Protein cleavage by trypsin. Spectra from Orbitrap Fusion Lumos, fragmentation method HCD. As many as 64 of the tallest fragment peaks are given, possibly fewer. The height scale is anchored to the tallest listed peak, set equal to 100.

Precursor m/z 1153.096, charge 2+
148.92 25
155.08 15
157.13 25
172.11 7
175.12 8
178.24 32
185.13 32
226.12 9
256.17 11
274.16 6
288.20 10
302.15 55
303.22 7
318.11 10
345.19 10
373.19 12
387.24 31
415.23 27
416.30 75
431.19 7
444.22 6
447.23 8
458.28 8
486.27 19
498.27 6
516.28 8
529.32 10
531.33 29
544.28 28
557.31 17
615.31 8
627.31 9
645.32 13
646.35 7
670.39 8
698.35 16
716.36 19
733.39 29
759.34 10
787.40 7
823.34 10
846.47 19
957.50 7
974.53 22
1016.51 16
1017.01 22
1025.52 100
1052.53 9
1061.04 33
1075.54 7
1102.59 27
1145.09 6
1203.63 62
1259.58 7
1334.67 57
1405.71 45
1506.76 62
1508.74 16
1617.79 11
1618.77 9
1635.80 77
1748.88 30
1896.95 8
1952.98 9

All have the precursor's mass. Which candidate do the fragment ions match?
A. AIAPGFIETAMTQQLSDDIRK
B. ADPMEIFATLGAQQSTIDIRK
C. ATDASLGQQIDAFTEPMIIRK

Answer A: AIAPGFIETAMTQQLSDDIRK. Matched b and y ions: 20 for A, 3 for B and 2 for C.

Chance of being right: 0.99
Explained peaks: int PG 155.08, a2 157.13, b2 185.13, int APG 226.12, b3 256.17, int PGF 302.15, y2 303.22, int APGF 373.19, int PGFI 415.23, y3 416.30, a6 529.32, y4 531.33, int PGFIE 544.28, b6 557.31, int PGFIET 645.32, y5 646.35, b7 670.39, y6-NH3 716.36, y6 733.39, y7 846.47, y8-NH3 957.50, y8 974.53, y18-H2O++ 1016.51, y18-NH3++ 1017.01, y18++ 1025.52, y19-NH3++ 1052.53, y19++ 1061.04, y9 1102.59, y11 1334.67, y12 1405.71, y13 1506.76, y14-H2O 1617.79, y14-NH3 1618.77, y14 1635.80, y15 1748.88, y17 1952.98